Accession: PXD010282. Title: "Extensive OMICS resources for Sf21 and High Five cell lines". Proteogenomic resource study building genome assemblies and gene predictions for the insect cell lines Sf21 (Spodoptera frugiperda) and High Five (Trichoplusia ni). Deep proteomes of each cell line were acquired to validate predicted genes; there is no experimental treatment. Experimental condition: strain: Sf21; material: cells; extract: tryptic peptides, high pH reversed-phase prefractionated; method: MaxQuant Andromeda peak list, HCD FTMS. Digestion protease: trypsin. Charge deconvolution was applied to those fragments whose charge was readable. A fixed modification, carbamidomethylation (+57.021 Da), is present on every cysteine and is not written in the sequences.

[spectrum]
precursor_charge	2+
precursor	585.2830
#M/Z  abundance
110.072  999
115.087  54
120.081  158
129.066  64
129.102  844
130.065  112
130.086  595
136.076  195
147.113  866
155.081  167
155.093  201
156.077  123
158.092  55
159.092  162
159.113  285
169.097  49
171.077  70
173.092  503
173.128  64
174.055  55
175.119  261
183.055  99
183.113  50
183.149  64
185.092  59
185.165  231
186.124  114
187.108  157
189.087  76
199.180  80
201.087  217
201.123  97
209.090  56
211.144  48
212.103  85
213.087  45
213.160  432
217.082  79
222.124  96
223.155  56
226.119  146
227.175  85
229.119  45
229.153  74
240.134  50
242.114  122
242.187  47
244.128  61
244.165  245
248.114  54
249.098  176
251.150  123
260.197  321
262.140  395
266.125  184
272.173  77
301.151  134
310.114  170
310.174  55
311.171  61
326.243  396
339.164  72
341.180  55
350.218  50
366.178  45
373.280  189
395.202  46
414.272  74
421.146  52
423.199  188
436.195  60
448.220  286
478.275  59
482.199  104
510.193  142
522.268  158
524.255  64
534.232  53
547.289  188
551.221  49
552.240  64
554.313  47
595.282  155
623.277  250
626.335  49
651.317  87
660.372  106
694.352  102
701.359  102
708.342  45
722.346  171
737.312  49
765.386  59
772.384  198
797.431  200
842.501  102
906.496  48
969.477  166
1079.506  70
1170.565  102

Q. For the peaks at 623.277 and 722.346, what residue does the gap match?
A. Gap of 99.069 observed, consistent with residue mass 99.068 for valine (V).

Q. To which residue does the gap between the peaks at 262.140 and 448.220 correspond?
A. The two peaks differ by 186.080; this matches tryptophan (W), residue mass 186.079.

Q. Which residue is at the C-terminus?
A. Residue: lysine (K).

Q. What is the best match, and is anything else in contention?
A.
#1 AEGDHLVWDK (99%)

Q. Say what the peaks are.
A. 110.072 H immonium, 147.113 y(1), 129.102 y(1)-18, 130.086 y(1)-17, 173.092 a(2), 262.140 y(2), 448.220 y(3), 623.277 b(6), 201.087 b(2), 797.431 y(6), 547.289 y(4), 423.199 internal GDHL, 722.346 b(7), 310.114 internal GDH, 969.477 y(8), 159.092 W immonium, 595.282 a(6), 510.193 b(5), 660.372 y(5), 482.199 a(5), 694.352 a(7), 244.128 y(2)-18, 350.218 internal HLV, 366.178 internal DHL

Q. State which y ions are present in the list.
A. y1, y2, y3, y4, y5, y6 and y8.

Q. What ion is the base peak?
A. Peak m/z 110.072 -> H immonium: the immonium ion of histidine.

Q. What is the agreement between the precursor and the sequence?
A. A theoretical m/z of 585.2829 puts the error at +0.1 ppm.

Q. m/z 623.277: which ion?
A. At m/z 623.277 the ion is b(6), which denotes the first 6 residues (AEGDHL), charge 1+.